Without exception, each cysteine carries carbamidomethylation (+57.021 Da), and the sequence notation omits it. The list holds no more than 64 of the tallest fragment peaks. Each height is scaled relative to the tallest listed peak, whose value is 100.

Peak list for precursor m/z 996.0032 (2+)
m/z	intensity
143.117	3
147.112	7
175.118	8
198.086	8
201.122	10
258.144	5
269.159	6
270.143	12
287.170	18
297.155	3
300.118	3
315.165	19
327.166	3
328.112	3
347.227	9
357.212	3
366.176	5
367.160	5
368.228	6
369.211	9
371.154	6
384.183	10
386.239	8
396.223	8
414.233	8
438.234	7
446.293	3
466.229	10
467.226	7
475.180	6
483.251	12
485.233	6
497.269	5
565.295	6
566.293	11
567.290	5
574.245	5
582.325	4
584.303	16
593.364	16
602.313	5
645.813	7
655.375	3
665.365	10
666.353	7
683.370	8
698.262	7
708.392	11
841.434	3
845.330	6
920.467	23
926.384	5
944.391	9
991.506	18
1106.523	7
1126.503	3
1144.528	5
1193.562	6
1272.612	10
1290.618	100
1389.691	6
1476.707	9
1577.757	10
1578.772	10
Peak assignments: y1+ 147.112; y3+ 347.227; y4+ 446.293; y5+ 593.364; y6+ 708.392; y8+ 920.467; y9+ 991.506; y10+ 1106.523; y11+ 1193.562; y12+ 1290.618; y12++ 645.813; y13+ 1389.691; y14+ 1476.707; y15+ 1577.757; b4+ 315.165; b5+ 414.233; b7+ 602.313; y12-H2O+ 1272.612; b3-H2O+ 198.086; b4-H2O+ 297.155; b5-H2O+ 396.223; b6-H2O+ 497.269; b7-H2O+ 584.303; b8-H2O+ 683.370; a4+ 287.170; a5+ 386.239; VT internal 201.122; TGV internal 258.144; PSD internal 300.118; PDD internal 328.112; TGVV internal 357.212; PSDA internal 371.154; PDDF internal 475.180; PDDFV internal 574.245; y15+ isotope 1578.772
Peptide matches: {"GTGVVTSVPSDAPDDFVSLK": 0.99}
Modifications: none; Calculated monoisotopic mass: 1989.9895 Da; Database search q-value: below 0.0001; Source protein: leucine--tRNA ligase (PTTT1_LOCUS47273, A0A8J9XBW5); Observed mass: 1989.992 Da

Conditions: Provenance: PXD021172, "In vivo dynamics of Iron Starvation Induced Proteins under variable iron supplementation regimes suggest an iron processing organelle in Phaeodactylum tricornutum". The material is from Phaeodactylum tricornutum. Sample conditions: material: cells. The digest was prepared with trypsin. Note that the instrument was Q Exactive Plus.